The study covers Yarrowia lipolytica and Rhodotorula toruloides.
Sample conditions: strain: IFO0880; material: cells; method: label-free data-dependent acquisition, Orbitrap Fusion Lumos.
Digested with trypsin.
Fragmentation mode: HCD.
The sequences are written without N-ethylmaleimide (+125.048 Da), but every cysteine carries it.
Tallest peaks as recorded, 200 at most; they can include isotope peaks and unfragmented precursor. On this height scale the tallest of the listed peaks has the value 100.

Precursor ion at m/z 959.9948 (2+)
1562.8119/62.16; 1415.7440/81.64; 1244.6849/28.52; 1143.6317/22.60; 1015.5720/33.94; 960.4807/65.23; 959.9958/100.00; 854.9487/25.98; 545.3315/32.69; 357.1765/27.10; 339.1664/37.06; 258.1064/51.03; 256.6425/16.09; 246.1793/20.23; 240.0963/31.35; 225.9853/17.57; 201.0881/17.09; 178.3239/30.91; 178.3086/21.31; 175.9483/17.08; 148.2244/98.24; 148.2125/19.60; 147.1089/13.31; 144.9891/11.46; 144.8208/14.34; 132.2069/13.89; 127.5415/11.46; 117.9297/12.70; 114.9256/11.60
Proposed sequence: EQVFGNTQQQTIDLAVK
Posterior probability: 0.99
Other possibilities: none found
PTMs: none
Formula: C83H135N23O29
Calculated monoisotopic mass: 1917.9796 Da
Mass error: -2.4 ppm
Explained intensity: 56%
Backbone bonds with an ion: 8 of 16
Residues the ladder does not order: E1-Q2, G5-N6, Q9-I12, D13-A15, V16-K17
Interpreted peaks:
  246.18 y(2)
  545.33 y(5)
  1015.57 y(9)
  1143.63 y(10)
  1244.68 y(11)
  1415.74 y(13)
  1562.81 y(14)
  258.11 b(2)
  357.18 b(3)
  240.10 b(2)-H2O
  339.17 b(3)-H2O
  960.00 precursor++